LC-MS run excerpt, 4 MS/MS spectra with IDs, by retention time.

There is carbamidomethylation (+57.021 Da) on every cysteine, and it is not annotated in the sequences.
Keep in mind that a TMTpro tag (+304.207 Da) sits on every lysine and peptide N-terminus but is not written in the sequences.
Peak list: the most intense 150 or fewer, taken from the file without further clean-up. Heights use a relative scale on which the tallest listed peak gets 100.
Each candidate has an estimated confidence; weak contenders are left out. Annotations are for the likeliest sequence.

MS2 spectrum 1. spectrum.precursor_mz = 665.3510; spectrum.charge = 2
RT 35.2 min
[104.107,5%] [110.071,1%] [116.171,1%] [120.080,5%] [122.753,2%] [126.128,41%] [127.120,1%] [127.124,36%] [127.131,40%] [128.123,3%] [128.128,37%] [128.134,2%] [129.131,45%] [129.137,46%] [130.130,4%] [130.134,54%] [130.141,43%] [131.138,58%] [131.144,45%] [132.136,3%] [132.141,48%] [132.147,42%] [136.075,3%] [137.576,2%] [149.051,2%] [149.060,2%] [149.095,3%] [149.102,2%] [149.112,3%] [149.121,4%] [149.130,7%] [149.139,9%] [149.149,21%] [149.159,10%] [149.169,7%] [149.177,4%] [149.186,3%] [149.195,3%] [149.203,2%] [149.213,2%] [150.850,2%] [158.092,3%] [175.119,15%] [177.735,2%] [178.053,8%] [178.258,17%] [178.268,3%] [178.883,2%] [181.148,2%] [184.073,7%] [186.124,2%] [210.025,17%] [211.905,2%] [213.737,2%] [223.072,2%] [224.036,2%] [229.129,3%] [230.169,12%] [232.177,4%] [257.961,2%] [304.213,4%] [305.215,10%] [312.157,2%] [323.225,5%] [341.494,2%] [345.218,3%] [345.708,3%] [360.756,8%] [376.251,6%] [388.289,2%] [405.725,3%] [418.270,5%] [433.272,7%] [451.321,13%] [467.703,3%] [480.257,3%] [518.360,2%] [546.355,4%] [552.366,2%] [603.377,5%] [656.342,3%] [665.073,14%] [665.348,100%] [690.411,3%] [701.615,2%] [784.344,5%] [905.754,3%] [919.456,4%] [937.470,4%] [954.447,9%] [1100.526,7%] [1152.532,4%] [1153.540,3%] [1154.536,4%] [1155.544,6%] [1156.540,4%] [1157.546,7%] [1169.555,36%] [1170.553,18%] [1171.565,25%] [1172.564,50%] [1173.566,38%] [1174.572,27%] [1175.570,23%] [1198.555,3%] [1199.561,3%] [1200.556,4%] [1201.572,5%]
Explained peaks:
| m/z | ion |
|---|---|
| 175.12 | y1 +R |
| 480.26 | y4 +SFA |
| 784.34 | y7 +GSC |
| 954.45 | y9 +GL |
| 376.25 | b1 +A |
| 433.27 | b2 +G |
| 546.36 | b3 +L |
| 603.38 | b4 +G |
| 690.41 | b5 +S |
| 937.47 | b7 +CS |
| 158.09 | y1-NH3 |
| 229.13 | y2-NH3 |
| 919.46 | b7-H2O |
| 518.36 | a3 |
| 656.34 | precursor-H2O++ |
| 665.35 | precursor++ |
| 120.08 | immonium F |
| 305.22 | cleaved tag |
| 126.13 | reporter ion |
| 127.12 | reporter ion |
| 127.12 | reporter ion |
| 127.13 | reporter ion |
| 128.12 | reporter ion |
| 128.13 | reporter ion |
| 128.13 | reporter ion |
| 129.13 | reporter ion |
| 129.14 | reporter ion |
| 130.13 | reporter ion |
| 130.13 | reporter ion |
| 130.14 | reporter ion |
| 131.14 | reporter ion |
| 131.14 | reporter ion |
| 132.14 | reporter ion |
| 132.14 | reporter ion |
| 132.15 | reporter ion |
Best match: AGLGSCSFAR (prob. 99%)
Mods: only the fixed ones
Protein: Ran-binding protein 10 (Ranbp10, Q6VN19)

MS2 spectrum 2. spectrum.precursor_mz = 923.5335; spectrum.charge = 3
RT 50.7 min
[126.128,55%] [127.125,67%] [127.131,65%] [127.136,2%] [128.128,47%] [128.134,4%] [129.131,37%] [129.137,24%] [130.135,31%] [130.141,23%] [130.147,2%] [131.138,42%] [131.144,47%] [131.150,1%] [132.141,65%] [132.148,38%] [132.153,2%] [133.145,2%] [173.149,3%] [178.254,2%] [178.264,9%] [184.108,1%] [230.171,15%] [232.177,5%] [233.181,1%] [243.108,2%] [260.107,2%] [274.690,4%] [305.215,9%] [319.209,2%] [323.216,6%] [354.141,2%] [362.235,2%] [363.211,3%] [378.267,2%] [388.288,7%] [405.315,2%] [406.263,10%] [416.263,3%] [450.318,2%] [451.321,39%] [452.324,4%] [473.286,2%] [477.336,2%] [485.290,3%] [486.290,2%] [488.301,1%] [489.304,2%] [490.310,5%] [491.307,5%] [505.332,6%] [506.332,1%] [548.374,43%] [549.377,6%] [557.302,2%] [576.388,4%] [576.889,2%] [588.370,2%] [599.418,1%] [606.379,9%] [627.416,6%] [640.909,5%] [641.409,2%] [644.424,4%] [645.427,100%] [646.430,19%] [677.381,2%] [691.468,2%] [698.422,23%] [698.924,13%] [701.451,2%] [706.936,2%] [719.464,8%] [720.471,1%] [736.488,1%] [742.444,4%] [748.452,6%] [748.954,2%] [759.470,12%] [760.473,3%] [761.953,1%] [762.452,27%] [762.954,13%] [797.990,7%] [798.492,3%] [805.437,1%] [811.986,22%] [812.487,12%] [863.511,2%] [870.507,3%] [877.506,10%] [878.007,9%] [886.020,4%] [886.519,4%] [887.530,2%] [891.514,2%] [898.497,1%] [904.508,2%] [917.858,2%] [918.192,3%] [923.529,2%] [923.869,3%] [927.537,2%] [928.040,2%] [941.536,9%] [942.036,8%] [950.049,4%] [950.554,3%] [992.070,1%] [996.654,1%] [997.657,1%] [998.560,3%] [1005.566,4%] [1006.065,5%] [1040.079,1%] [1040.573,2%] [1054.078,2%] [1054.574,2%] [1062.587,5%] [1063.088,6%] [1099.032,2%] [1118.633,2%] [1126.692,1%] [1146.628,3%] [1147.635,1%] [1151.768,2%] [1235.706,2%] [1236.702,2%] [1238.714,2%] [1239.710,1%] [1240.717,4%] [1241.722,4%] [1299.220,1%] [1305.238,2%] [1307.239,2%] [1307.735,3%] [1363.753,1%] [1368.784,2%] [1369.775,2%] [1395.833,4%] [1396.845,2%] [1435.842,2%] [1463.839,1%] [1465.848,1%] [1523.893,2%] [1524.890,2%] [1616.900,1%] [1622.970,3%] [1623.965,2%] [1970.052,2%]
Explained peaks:
| m/z | ion |
|---|---|
| 451.32 | y1 +K |
| 548.37 | y2 +P |
| 274.69 | y2++ |
| 645.43 | y3 +P |
| 323.22 | y3++ |
| 759.47 | y4 +N |
| 1146.63 | y7 +MQQ |
| 406.26 | b1 +T |
| 505.33 | b2 +V |
| 606.38 | b3 +T |
| 719.46 | b4 +I |
| 1151.77 | b5 +K |
| 576.39 | b5++ |
| 640.91 | b6++ +E |
| 1395.83 | b7 +D |
| 698.42 | b7++ |
| 1523.89 | b8 +Q |
| 762.45 | b8++ |
| 1622.97 | b9 +V |
| 811.99 | b9++ |
| 877.51 | b10++ +M |
| 941.54 | b11++ +Q |
| 1005.57 | b12++ +Q |
| 1062.59 | b13++ +N |
| 627.42 | y3-H2O |
| 742.44 | y4-NH3 |
| 870.51 | y5-NH3 |
| 998.56 | y6-NH3 |
| 588.37 | b3-H2O |
| 701.45 | b4-H2O |
| 1054.08 | b13-NH3++ |
| 378.27 | a1 |
| 477.34 | a2 |
| 691.47 | a4 |
| 917.86 | precursor-NH3+++ |
| 923.53 | precursor+++ |
| 243.11 | internal QN |
| 260.11 | internal MQ |
| 677.38 | internal KED |
| 805.44 | internal KEDQ |
| 305.22 | cleaved tag |
| 126.13 | reporter ion |
| 127.13 | reporter ion |
| 127.13 | reporter ion |
| 127.14 | reporter ion |
| 128.13 | reporter ion |
| 128.13 | reporter ion |
| 129.13 | reporter ion |
| 129.14 | reporter ion |
| 130.14 | reporter ion |
| 130.14 | reporter ion |
| 130.15 | reporter ion |
| 131.14 | reporter ion |
| 131.14 | reporter ion |
| 131.15 | reporter ion |
| 132.14 | reporter ion |
| 132.15 | reporter ion |
| 132.15 | reporter ion |
| 133.15 | reporter ion |
| 452.32 | y1 13C |
| 506.33 | b2 13C |
| 549.38 | y2 13C |
| 576.89 | b5++ 13C |
| 641.41 | b6++ 13C |
| 646.43 | y3 13C |
| 698.92 | b7++ 13C |
| 720.47 | b4 13C |
| 760.47 | y4 13C |
| 762.95 | b8++ 13C |
| 812.49 | b9++ 13C |
| 878.01 | b10++ 13C |
| 918.19 | precursor-NH3+++ 13C |
| 923.87 | precursor+++ 13C |
| 942.04 | b11++ 13C |
| 1006.07 | b12++ 13C |
| 1054.57 | b13-NH3++ 13C |
| 1063.09 | b13++ 13C |
| 1147.64 | y7 13C |
| 1396.85 | b7 13C |
| 1524.89 | b8 13C |
| 1623.97 | b9 13C |
Best match: TVTIKEDQVMQQNPPK (prob. 99%)
Mods: only the fixed ones
Protein: Myosin-6 (Myh6, Q02566)

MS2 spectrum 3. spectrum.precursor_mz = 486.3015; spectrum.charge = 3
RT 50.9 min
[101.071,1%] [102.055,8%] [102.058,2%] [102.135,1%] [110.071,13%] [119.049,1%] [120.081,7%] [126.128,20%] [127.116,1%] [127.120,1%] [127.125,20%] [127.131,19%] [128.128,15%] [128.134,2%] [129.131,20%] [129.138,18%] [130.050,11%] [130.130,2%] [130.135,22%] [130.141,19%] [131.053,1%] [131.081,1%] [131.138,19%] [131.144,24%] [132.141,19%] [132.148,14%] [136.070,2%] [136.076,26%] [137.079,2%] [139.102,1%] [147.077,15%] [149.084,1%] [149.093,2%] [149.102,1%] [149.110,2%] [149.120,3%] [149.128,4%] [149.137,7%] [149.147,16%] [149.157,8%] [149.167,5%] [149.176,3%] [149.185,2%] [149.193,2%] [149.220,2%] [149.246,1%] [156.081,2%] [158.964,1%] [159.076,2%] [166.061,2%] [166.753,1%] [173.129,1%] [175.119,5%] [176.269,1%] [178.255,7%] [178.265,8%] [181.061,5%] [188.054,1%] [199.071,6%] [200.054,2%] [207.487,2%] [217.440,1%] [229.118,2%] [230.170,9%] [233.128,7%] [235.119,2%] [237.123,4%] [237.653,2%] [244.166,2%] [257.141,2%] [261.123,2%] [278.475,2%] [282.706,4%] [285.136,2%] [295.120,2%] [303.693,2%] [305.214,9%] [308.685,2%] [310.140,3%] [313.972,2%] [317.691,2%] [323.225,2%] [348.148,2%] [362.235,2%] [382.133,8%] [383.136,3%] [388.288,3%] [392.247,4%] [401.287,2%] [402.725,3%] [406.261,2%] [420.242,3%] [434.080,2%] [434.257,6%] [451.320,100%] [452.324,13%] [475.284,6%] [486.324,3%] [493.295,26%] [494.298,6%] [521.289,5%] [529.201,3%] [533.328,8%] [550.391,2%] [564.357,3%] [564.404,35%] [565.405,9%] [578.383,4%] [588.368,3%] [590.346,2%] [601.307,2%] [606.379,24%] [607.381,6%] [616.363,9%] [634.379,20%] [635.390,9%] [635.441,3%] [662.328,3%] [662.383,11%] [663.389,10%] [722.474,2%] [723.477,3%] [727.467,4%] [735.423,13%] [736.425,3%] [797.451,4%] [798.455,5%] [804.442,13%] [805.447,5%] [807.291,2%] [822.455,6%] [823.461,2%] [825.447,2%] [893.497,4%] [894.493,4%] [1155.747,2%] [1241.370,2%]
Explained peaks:
| m/z | ion |
|---|---|
| 451.32 | y1 +K |
| 564.40 | y2 +L |
| 282.71 | y2++ |
| 635.44 | y3 +A |
| 722.47 | y4 +S |
| 533.33 | y7++ +TIE |
| 392.25 | b1 +S |
| 493.30 | b2 +T |
| 606.38 | b3 +I |
| 735.42 | b4 +E |
| 822.46 | b5 +S |
| 893.50 | b6 +A |
| 475.28 | b2-H2O |
| 588.37 | b3-H2O |
| 804.44 | b5-H2O |
| 578.38 | a3 |
| 131.08 | internal SA-CO |
| 159.08 | internal SA |
| 102.06 | immonium E |
| 305.21 | cleaved tag |
| 126.13 | reporter ion |
| 127.12 | reporter ion |
| 127.13 | reporter ion |
| 127.13 | reporter ion |
| 128.13 | reporter ion |
| 128.13 | reporter ion |
| 129.13 | reporter ion |
| 129.14 | reporter ion |
| 130.13 | reporter ion |
| 130.14 | reporter ion |
| 130.14 | reporter ion |
| 131.14 | reporter ion |
| 131.14 | reporter ion |
| 132.14 | reporter ion |
| 132.15 | reporter ion |
| 452.32 | y1 13C |
| 494.30 | b2 13C |
| 565.41 | y2 13C |
| 607.38 | b3 13C |
| 736.43 | b4 13C |
| 805.45 | b5-H2O 13C |
| 823.46 | b5 13C |
| 894.49 | b6 13C |
Best match: STIESALK (prob. 99%)
Mods: only the fixed ones
Protein: Translational activator of cytochrome c oxidase 1 (Taco1, Q8K0Z7)

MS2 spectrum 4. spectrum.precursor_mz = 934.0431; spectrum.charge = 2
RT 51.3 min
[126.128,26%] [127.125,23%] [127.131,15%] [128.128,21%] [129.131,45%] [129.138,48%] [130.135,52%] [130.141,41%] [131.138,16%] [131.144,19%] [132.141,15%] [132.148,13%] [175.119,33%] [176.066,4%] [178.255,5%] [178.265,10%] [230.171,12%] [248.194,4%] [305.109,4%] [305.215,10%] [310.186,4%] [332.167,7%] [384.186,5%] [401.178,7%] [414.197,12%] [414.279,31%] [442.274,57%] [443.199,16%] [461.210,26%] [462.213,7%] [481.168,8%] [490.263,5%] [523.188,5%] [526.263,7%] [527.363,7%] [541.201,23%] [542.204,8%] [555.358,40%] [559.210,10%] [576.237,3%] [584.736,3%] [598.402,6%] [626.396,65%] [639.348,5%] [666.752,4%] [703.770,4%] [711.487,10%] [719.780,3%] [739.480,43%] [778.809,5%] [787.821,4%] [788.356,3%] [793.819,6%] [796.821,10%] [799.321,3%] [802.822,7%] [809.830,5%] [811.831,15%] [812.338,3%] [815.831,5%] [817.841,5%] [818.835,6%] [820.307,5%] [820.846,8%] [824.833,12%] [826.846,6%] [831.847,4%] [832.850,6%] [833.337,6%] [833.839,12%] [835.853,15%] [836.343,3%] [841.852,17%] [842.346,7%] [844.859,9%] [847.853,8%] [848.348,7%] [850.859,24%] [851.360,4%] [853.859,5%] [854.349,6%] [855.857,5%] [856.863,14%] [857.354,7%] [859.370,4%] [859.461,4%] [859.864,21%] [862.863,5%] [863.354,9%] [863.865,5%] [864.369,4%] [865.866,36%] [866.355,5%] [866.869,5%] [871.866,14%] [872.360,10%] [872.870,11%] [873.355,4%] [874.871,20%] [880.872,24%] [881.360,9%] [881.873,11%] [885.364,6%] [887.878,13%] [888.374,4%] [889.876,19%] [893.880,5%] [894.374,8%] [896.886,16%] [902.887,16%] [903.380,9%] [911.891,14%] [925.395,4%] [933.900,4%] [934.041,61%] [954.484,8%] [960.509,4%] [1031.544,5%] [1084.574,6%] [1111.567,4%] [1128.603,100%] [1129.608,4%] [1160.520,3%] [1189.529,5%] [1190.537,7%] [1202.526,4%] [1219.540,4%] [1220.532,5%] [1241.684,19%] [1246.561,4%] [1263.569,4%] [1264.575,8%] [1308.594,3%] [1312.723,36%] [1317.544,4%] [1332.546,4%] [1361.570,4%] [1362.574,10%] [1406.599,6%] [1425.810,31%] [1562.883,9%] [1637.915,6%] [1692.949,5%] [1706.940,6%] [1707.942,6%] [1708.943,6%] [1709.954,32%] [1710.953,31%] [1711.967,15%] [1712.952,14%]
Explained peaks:
| m/z | ion |
|---|---|
| 175.12 | y1 +R |
| 490.26 | y4 +TVD |
| 859.46 | y7 +QQL |
| 960.51 | y8 +T |
| 1031.54 | y9 +A |
| 1128.60 | y10 +P |
| 1241.68 | y11 +I |
| 1312.72 | y12 +A |
| 1425.81 | y13 +L |
| 442.27 | b1 +H |
| 555.36 | b2 +L |
| 626.40 | b3 +A |
| 739.48 | b4 +I |
| 1692.95 | b13 |
| 1111.57 | y10-NH3 |
| 414.28 | a1 |
| 527.36 | a2 |
| 598.40 | a3 |
| 711.49 | a4 |
| 934.04 | precursor++ |
| 526.26 | internal PATQQ |
| 639.35 | internal PATQQL |
| 305.22 | cleaved tag |
| 126.13 | reporter ion |
| 127.13 | reporter ion |
| 127.13 | reporter ion |
| 128.13 | reporter ion |
| 129.13 | reporter ion |
| 129.14 | reporter ion |
| 130.14 | reporter ion |
| 130.14 | reporter ion |
| 131.14 | reporter ion |
| 131.14 | reporter ion |
| 132.14 | reporter ion |
| 132.15 | reporter ion |
| 1129.61 | y10 13C |
Best match: HLAIPATQQLTVDR (prob. 99%)
Mods: only the fixed ones

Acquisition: This one is from Mus musculus. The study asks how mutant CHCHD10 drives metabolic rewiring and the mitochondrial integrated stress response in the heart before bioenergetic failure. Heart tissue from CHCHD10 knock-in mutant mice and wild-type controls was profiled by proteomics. Sample details: material: heart. Digestion enzyme: trypsin. For these measurements the instrument was Orbitrap Fusion Lumos and fragmentation was done by HCD.